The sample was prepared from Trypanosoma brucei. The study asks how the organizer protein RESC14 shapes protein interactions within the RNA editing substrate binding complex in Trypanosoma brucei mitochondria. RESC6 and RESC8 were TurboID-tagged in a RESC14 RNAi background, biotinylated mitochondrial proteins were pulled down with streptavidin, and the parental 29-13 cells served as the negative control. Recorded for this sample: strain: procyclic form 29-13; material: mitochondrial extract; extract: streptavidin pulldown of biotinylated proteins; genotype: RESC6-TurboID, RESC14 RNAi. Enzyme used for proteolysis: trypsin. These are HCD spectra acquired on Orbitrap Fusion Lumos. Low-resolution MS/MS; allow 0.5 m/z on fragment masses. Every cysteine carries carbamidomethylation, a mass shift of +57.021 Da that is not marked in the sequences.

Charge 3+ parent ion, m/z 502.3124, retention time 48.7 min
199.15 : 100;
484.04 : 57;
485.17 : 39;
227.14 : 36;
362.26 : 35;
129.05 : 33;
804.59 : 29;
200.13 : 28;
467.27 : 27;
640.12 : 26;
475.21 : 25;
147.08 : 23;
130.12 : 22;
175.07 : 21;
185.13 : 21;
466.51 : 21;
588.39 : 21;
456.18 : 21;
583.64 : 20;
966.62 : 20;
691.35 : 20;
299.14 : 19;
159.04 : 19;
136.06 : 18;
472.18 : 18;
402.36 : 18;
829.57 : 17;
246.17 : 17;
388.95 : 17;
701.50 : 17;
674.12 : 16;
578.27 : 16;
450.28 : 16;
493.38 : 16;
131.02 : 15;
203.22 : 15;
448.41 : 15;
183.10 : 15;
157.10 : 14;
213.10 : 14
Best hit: LLLAQHQLLLSQK
Estimated confidence: 0.99
PTMs: none
Calculated mass: 1503.9137 Da
Error: +1.1 ppm
Explained intensity: 50%
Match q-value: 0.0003
Protein: Uncharacterized protein (Tb10.26.0440, Q389J4)
Order not fixed by the main ion series: A4-Q5, S11-Q12
Fragment annotation: y1 +K 147.08, y3 +SQ 362.26, y4 +L 475.21, y5 +L 588.39, y6 +L 701.50, y7 +Q 829.57, y8 +H 966.62, y8(2+) 484.04, y10(2+) +AQ 583.64, y11(2+) +L 640.12, b2 +LL 227.14, b7 804.59, y1-H2O 129.05, b8-H2O(2+) 450.28, a2 199.15